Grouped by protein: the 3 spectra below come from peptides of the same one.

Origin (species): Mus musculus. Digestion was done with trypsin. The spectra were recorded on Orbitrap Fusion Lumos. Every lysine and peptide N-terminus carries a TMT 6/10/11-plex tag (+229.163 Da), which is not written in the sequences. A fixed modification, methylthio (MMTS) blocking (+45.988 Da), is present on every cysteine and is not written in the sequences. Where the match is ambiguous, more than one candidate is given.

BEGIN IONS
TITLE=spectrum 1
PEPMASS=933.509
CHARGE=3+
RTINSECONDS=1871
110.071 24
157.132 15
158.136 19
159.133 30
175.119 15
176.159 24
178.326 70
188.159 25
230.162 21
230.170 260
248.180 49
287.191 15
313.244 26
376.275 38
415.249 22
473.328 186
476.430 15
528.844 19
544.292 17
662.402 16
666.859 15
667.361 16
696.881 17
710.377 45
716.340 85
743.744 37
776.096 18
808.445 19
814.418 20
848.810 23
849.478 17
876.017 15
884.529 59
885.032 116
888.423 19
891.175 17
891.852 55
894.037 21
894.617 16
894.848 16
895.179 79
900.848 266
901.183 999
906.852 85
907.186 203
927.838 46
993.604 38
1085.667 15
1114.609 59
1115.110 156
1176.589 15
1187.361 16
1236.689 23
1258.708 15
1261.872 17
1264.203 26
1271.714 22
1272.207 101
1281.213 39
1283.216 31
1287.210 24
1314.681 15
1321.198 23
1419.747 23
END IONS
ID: GQEGDATSKSPVGEKS(+79.97)PK
Estimated probability: 99%
Peak assignments: 376.28 (y1), 473.33 (y2), 287.19 (b1), 415.25 (b2), 544.29 (b3), 716.34 (b5), 888.42 (b7), 666.86 (b9 2+), 1419.75 (b10), 710.38 (b10 2+), 1085.67 (y6-H3PO4), 1114.61 (b16-H3PO4 2+), 900.85 (precursor-H3PO4 3+), 927.84 (precursor-NH3 3+), 230.17 (tag ion), 667.36 (b9 2+ isotope)

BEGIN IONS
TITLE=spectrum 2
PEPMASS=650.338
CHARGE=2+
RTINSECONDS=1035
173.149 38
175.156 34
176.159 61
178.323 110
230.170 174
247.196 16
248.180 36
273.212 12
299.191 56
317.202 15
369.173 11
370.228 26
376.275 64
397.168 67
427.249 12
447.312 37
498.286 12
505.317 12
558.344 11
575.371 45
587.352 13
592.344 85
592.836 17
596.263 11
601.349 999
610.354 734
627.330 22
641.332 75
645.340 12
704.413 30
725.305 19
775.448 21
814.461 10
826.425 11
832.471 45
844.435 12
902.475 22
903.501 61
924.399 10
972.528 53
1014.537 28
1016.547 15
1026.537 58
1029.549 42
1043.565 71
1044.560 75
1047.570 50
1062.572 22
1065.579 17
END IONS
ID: S(+79.97)AGAEQAK
Estimated probability: 99%
Peak assignments: 376.28 (y1), 447.31 (y2), 575.37 (y3), 704.41 (y4), 775.45 (y5), 832.47 (y6), 903.50 (y7), 397.17 (b1), 596.26 (b4), 725.31 (b5), 924.40 (b7), 558.34 (y3-NH3), 814.46 (y6-H2O), 370.23 (b2-H3PO4), 427.25 (b3-H3PO4), 498.29 (b4-H3PO4), 627.33 (b5-H3PO4), 826.43 (b7-H3PO4), 369.17 (a1), 601.35 (precursor-H3PO4 2+), 641.33 (precursor-H2O 2+), 230.17 (tag ion)

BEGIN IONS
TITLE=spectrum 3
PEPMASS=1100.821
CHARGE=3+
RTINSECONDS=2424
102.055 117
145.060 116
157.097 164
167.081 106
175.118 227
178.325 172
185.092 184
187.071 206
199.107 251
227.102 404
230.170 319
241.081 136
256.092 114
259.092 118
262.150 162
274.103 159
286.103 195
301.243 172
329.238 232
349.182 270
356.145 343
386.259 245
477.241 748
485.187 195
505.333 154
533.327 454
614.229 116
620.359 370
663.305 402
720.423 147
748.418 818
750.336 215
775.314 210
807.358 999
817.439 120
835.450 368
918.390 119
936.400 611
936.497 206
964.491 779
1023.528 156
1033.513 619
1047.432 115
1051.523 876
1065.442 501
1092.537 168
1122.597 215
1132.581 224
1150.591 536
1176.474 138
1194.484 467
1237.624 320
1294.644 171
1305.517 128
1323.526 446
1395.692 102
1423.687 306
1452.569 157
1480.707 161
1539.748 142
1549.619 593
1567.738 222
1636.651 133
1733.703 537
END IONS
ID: VGFSQSESVSGEGSPSPEEEEEGSGEGASSR
Estimated probability: 99%
Peak assignments: 175.12 (y1), 262.15 (y2), 349.18 (y3), 477.24 (y5), 663.31 (y7), 750.34 (y8), 807.36 (y9), 936.40 (y10), 1065.44 (y11), 1194.48 (y12), 1323.53 (y13), 1452.57 (y14), 1549.62 (y15), 775.31 (y15 2+), 1636.65 (y16), 1733.70 (y17), 329.24 (b1), 386.26 (b2), 533.33 (b3), 620.36 (b4), 748.42 (b5), 835.45 (b6), 964.49 (b7), 1051.52 (b8), 1150.59 (b9), 1237.62 (b10), 1294.64 (b11), 1423.69 (b12), 1480.71 (b13), 1567.74 (b14), 918.39 (y10-H2O), 1047.43 (y11-H2O), 1176.47 (y12-H2O), 1305.52 (y13-H2O), 817.44 (b6-H2O), 1033.51 (b8-H2O), 1132.58 (b9-H2O), 301.24 (a1), 505.33 (a3), 720.42 (a5), 936.50 (a7), 1023.53 (a8), 1122.60 (a9), 1395.69 (a12), 1539.75 (a14), 145.06 (internal SG), 157.10 (internal SP-CO), 167.08 (internal SP-H2O), 185.09 (internal SP), 187.07 (internal GE), 199.11 (internal PE-CO), 227.10 (internal PE), 241.08 (internal EE-H2O), 256.09 (internal SGE-H2O), 259.09 (internal EE), 274.10 (internal SGE), 356.15 (internal PEE), 485.19 (internal PEEE), 614.23 (internal PEEEE), 102.06 (imm. E), 230.17 (tag ion)

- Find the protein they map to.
  Periaxin (Prx, O55103).

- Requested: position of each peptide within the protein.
  SAGAEQAK (738-745), VGFSQSESVSGEGSPSPEEEEEGSGEGASSR (1270-1300), GQEGDATSKSPVGEKSPK (1322-1339).

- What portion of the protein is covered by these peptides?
  57 of its 1391 residues (4%).